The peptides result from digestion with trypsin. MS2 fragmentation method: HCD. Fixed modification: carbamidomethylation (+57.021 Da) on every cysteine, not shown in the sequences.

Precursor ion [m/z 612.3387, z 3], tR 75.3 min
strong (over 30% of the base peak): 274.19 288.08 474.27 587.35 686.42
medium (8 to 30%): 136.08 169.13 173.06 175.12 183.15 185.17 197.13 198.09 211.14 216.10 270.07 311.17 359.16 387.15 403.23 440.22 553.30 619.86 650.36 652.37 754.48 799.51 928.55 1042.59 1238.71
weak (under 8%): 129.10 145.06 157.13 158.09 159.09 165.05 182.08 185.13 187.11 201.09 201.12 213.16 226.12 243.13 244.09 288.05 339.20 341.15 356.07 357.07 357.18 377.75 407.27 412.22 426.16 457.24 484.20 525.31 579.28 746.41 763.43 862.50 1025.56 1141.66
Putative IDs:
1. DGDVPLPVNELVLAEVR (confidence 0.99)
Explained intensity: 83%; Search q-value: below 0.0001; Precursor neutral mass: 1833.994 Da; Residues whose order the peaks leave open: D1-G2
Peak assignments:
145.06	a2
157.13	int LA-CO
158.09	y1-NH3
169.13	int VP-CO
173.06	b2
175.12	y1
183.15	int PL-CO
185.13	int LA
185.17	int LV-CO
197.13	int VP
201.09	int AE
211.14	int PL
213.16	int LV
216.10	int NE-CO
243.13	int EL
244.09	int NE
270.07	b3-H2O
274.19	y2
288.08	b3
311.17	int PVN
357.18	int NEL
359.16	a4
387.15	b4
403.23	y3
407.27	int VPLP
440.22	int PVNE
457.24	y4-NH3
474.27	y4
484.20	b5
553.30	int PVNEL
579.28	b6-H2O
587.35	y5
619.86	y11(2+)
650.36	int PLPVNE
652.37	int PVNELV
686.42	y6
799.51	y7
928.55	y8
1025.56	y9-NH3
1042.59	y9
1141.66	y10
1238.71	y11